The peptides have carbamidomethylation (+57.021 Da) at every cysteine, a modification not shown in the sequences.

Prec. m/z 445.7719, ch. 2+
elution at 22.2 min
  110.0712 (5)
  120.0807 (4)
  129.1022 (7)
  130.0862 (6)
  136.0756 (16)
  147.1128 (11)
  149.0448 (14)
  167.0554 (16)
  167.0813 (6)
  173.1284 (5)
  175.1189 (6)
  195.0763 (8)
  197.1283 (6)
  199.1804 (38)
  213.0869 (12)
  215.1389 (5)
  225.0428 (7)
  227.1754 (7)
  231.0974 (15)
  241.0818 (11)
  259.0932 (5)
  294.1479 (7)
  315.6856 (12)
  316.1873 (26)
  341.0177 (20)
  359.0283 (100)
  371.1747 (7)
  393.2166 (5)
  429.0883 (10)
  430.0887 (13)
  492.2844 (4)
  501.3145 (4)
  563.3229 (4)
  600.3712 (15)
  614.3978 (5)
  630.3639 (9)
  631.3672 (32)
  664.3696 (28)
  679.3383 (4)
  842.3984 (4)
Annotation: 147.1128 y1, 294.1479 y2, 393.2166 y3, 492.2844 y4, 563.3229 y5, 664.3696 y6, 227.1754 b2, 129.1022 y1-H2O, 130.0862 y1-NH3, 600.3712 y6-CH4SO, 199.1804 a2
What it could be:
- LITAVVM[+15.9949]K (99%)
Mods: oxidation on M7
Monoisotopic mass: 889.5307 Da
Source protein: Protein transport protein Sec31A (SEC31A, O94979)
Species: Homo sapiens

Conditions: Sample source (organism): Homo sapiens. Recorded for this sample: material: PBMC-derived macrophages; treatment: IFN-gamma; dose: 10 ng/mL; time: 48 h; medium: RPMI-1640 with 5% human serum and M-CSF. Proteins were cut into peptides with trypsin. The fragmentation method was HCD, and the measurements were made on Orbitrap Exploris 480.